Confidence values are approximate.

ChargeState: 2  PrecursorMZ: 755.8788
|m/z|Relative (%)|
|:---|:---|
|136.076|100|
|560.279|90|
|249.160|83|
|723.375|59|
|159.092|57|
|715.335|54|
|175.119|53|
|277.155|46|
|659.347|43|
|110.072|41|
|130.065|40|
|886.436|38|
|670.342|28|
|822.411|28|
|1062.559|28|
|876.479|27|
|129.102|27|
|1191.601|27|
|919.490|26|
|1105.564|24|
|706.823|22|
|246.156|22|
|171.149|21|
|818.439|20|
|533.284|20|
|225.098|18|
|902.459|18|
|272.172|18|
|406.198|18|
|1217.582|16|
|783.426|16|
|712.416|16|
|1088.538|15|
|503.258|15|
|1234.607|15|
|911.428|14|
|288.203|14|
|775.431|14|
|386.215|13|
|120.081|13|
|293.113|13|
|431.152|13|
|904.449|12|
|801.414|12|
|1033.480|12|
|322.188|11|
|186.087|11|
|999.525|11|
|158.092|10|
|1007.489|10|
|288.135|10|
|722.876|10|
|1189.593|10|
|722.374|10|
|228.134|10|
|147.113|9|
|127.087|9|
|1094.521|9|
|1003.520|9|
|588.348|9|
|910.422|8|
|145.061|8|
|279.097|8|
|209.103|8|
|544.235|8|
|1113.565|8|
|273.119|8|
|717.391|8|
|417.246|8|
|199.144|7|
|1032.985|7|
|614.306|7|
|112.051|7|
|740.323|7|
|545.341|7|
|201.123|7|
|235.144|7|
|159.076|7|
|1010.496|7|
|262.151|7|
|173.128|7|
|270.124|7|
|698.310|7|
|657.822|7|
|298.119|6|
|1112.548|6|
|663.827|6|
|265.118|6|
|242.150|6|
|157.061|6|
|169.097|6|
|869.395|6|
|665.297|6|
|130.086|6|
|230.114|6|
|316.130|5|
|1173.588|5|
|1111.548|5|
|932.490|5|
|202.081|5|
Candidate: LYEWTTEK(+43.01)ELR
Reliability: 90%
Not ruled out: -
Mods: carbamylation on K8 | Theoretical neutral mass: 1509.7464 Da | Share of listed intensity explained: 32% | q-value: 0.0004 | From protein: DNA damage-binding protein 1 (DDB1, Q16531) | Precursor neutral mass: 1509.743 Da
Labelled peaks: 136.076 (Imm-Y) | 249.160 (a2) | 159.092 (Imm-W) | 175.119 (y1) | 277.155 (b2) | 919.490 (y7) | 1105.564 (y8) | 818.439 (y6) | 902.459 (y7-NH3) | 406.198 (b3) | 1217.582 (y9-NH3) | 1088.538 (y8-NH3) | 1234.607 (y9) | 288.203 (y2) | 801.414 (y6-NH3) | 158.092 (y1-NH3) | 1094.521 (b8) | 588.348 (y4) | 717.391 (y5) | 417.246 (y3)

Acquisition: Sample: Homo sapiens. Experimental condition: strain: SH-SY5Y; material: cells; genotype: stably expressing Tau minigene; treatment: Tau minigene pre-mRNA probe pull-down; extract: RNA antisense purification after UV crosslinking. Digestion of the proteins employed trypsin. The measurements used Q Exactive HF as the mass spectrometer and HCD for fragmentation.